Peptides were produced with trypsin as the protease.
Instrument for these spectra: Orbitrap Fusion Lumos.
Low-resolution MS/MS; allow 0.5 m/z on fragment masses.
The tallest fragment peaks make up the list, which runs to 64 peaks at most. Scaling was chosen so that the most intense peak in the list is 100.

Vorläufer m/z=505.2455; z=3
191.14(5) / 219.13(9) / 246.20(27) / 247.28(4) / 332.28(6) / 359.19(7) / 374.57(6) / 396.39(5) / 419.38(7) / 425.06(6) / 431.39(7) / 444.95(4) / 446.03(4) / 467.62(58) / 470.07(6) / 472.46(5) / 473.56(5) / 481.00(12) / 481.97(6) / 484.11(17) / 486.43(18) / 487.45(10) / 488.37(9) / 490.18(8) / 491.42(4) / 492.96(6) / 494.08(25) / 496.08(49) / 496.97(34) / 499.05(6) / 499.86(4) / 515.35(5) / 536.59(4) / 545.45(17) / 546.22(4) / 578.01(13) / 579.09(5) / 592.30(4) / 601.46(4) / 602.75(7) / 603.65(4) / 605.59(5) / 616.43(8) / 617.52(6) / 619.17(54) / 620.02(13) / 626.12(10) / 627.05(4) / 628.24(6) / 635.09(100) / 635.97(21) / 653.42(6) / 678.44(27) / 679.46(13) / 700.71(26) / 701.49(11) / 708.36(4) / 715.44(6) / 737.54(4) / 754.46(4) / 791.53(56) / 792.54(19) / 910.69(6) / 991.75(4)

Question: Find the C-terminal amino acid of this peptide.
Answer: K, that is, lysine.

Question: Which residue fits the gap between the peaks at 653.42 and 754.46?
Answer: The interval measures 101.04 and matches threonine (T), residue mass 101.05.

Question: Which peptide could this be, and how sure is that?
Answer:
* GGYM(ox)EVTGVDKDVK	98%

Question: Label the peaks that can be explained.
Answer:
ion	m/z
y2	246.20
y8²⁺	431.39
y9²⁺	481.00
y10²⁺	545.45
y11²⁺	619.17
y12²⁺	700.71
y12³⁺	467.62
y13³⁺	486.43
b4	425.06
b6	653.42
b7	754.46
b12²⁺	635.09
b12-H2O²⁺ or b12-NH3²⁺	626.12

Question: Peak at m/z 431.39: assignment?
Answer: m/z 431.39 is assigned as y8²⁺, that is, the last 8 residues (TGVDKDVK), charge 2+.

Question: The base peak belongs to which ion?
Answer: m/z 635.09 is due to b12²⁺, that is, the first 12 residues (GGYMEVTGVDKD), charge 2+.